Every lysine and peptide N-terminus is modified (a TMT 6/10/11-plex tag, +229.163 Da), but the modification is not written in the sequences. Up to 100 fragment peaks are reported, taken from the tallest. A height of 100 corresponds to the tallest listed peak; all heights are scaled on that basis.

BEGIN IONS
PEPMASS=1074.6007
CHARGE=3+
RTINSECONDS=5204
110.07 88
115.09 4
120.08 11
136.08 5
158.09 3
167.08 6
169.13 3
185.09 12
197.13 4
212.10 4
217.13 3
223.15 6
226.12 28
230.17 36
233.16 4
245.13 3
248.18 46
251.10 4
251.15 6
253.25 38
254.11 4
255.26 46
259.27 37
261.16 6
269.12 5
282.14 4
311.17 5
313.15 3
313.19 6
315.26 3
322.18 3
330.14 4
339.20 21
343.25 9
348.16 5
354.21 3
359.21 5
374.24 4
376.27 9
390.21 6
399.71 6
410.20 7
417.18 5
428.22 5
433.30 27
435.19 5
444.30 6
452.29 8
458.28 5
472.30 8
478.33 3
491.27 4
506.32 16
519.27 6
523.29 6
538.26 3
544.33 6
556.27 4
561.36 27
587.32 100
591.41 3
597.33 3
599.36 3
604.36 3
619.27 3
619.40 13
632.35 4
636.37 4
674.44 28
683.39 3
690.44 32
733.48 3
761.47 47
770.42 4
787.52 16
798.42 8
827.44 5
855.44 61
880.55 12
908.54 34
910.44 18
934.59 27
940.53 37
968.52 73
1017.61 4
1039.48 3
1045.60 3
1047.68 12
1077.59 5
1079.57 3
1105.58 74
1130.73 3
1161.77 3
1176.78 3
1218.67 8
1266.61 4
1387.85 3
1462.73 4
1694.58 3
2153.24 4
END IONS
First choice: T(+27.99)IDPNGLHLPSYSPSPQLIFIIQGK
Estimated confidence: 0.90
Molecular formula: C144[13C]8H239N33[15N]2O41
Precursor mass error: -3.1 ppm
Intensity explained: 64%
Bond coverage: 15 of 24
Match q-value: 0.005
Neutral mass: 3220.780 Da
Order taken from the database: P4-N5, P10-L18
Fragment assignments:
ion	m/z
H immonium	110.07
F immonium	120.08
Y immonium	136.08
int. PS-H2O	167.08
int. PS	185.09
int. PN	212.10
int. LH-CO	223.15
int. PQ	226.12
tag ion	230.17
int. IF-CO	233.16
int. SY	251.10
int. LH	251.15
int. IF	261.16
int. PNG	269.12
int. PSP	282.14
int. SPQ	313.15
int. PSY-H2O	330.14
int. PQL	339.20
int. PSY	348.16
b1	359.21
int. LIF	374.24
y1	376.27
int. PSPQ	410.20
y2	433.30
int. PSYS	435.19
a2	444.30
int. PQLI	452.29
b2	472.30
int. PNGLH	519.27
int. PSPQL	523.29
y3-NH3	544.33
y3	561.36
b3	587.32
int. PQLIF	599.36
int. PSYSPS	619.27
int. PNGLHL	632.35
int. PSPQLI	636.37
y4	674.44
a5	770.42
y5	787.52
b5	798.42
a6	827.44
b6	855.44
y6	934.59
a7	940.53
b7	968.52
y7	1047.68
a8	1077.59
b8	1105.58
b9	1218.67

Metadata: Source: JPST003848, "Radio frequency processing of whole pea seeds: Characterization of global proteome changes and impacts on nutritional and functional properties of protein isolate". The biological source of the sample is Lathyrus oleraceus subsp. oleraceus. Experimental condition: material: seed protein isolate. Digest: trypsin. The spectra were recorded on Q Exactive.